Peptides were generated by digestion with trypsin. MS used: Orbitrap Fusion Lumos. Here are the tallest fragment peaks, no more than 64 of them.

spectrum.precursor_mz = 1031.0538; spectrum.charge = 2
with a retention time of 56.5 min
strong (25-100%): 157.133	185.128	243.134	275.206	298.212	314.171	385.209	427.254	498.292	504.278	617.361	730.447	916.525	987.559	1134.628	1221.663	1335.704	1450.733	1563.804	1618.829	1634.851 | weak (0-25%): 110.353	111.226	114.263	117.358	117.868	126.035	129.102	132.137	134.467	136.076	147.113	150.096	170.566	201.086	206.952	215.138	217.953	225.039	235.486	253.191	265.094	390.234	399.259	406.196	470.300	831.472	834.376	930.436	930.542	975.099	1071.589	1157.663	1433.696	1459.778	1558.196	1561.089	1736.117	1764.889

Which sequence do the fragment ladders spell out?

A neutral mass of 2060.093 Da follows from the precursor at m/z 1031.0538 with charge 2+.

Beginning at water plus a proton (19.018), read the y ions from the C-terminus:
y1 147.113: +128.095 = K
y2 275.206: +128.093 = K
y3 390.234: +115.028 = D
y4 504.278: +114.044 = N
y5 617.361: +113.083 = L/I
y6 730.447: +113.086 = L/I
y7 916.525: +186.078 = W
y8 987.559: +71.034 = A
y9 1134.628: +147.069 = F
y10 1221.663: +87.035 = S
y11 1335.704: +114.041 = N
y12 1450.733: +115.029 = D
y13 1563.804: +113.071 = L/I
y14 1634.851: +71.047 = A
MH+ minus the last y ion: 426.25 = a stretch of undetermined residues

b fragments, read from the N-terminus, starting with one proton (1.007):
b2 185.128: +184.121 = a gap, perhaps A + L/I
b3 298.212: +113.084 = L/I
b4 427.254: +129.042 = E
b5 498.292: +71.038 = A

Partial sequence: (184.121 Da)LEALDNSFAWLLNDKK. Any L could be I.

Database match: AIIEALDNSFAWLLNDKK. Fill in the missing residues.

AI weighs 184.121, for the gap of 184.121.
Peptide mass: 2060.094 Da (calculated).

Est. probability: 99%
Annotated peaks:
- 129.102: y1-H2O
- 147.113: y1
- 157.133: a2
- 185.128: b2
- 201.086: int(EA)
- 215.138: int(IE-CO)
- 243.134: int(IE)
- 275.206: y2
- 298.212: b3
- 314.171: int(IEA)
- 390.234: y3
- 399.259: a4
- 427.254: b4
- 470.300: a5
- 498.292: b5
- 504.278: y4
- 617.361: y5
- 730.447: y6
- 916.525: y7
- 987.559: y8
- 1134.628: y9
- 1221.663: y10
- 1335.704: y11
- 1433.696: y12-NH3
- 1450.733: y12
- 1563.804: y13
- 1634.851: y14